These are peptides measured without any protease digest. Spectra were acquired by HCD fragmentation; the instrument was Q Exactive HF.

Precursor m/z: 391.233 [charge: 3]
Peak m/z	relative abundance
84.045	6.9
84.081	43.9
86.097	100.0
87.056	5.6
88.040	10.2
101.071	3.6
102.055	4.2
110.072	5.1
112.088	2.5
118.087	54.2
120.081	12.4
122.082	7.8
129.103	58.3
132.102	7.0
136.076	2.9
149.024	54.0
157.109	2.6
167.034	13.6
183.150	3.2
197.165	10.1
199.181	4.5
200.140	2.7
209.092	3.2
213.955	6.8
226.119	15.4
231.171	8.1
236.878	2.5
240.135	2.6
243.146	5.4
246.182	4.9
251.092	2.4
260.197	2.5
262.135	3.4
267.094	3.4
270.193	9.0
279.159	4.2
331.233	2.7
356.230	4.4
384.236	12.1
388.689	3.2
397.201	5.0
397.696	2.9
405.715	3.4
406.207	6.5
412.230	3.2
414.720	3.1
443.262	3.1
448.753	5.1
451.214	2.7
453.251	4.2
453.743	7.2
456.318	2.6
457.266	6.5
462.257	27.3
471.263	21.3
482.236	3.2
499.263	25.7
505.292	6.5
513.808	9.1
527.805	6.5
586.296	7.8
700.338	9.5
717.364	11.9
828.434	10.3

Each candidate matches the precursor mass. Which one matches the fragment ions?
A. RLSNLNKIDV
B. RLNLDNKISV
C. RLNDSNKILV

C fits best. Totals of matched b and y ions: 4 for A, 4 for B and 11 for C.

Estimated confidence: very strong
Assignments:
118.087: y1 +V
231.171: y2 +L
270.193: b2 +RL
384.236: b3 +N
499.263: b4 +D
586.296: b5 +S
700.338: b6 +N
828.434: b7 +K
414.720: b7^2
471.263: b8^2 +I
527.805: b9^2 +L
482.236: b4-NH3
405.715: b7-H2O^2
406.207: b7-NH3^2
462.257: b8-H2O^2
243.146: int. NK
356.230: int. NKI
443.262: int. SNKI
84.081: imm(K-NH3)
86.097: imm(L/I)
87.056: imm(N)
88.040: imm(D)
112.088: imm(R-NH3)